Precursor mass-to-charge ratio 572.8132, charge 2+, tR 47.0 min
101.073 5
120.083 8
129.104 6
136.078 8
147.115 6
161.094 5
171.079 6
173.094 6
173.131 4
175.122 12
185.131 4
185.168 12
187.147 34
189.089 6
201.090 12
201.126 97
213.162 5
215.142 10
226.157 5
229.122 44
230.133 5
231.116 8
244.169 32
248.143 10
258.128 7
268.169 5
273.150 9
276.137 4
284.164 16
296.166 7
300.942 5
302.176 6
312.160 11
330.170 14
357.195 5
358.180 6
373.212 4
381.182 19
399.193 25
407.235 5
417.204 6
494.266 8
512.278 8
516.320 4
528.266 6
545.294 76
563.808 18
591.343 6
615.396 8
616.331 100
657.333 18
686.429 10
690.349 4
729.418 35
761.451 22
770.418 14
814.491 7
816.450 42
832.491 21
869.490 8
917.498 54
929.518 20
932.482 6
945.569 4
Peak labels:
- y1, 147.115
- y2, 244.169
- y3, 407.235
- y4, 494.266
- y5, 657.333
- y6, 770.418
- y7, 869.490
- b2, 276.137
- y1-H2O, 129.104
- y2-H2O, 226.157
- b2-H2O, 258.128
- b3-H2O, 357.195
- b3-NH3, 358.180
- a1, 101.073
- a2, 248.143
- prec-H2O++, 563.808
- Imm-F, 120.083
- Imm-Y, 136.078
Candidate: QFVIYSYPK
Conf.: very high, 99%
Calculated mass: 1143.5964 Da | Intensity explained: 17% | Bond coverage: 7 of 8 | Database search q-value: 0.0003 | Protein match: Ribonuclease P protein component (rnpA, A0A1D2JZ89) | Taxon: Brochothrix thermosphacta | Measured neutral mass: 1143.612 Da
Likely also present: DITSIAPAMAR, charge 2, m/z 573.31; its peaks: y1 175.122, b2 229.122, b3 330.170, b4 417.204, y5 545.294, y6 616.331, y7 729.418, y8 816.450, y9 917.498

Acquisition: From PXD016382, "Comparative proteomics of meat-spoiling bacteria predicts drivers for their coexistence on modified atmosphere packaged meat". Sample conditions: material: bacterial cells; medium: meat simulation medium; time: exponential growth phase. Proteolytic enzyme: trypsin. Instrument used: Q Exactive HF-X. Fragmentation used: HCD.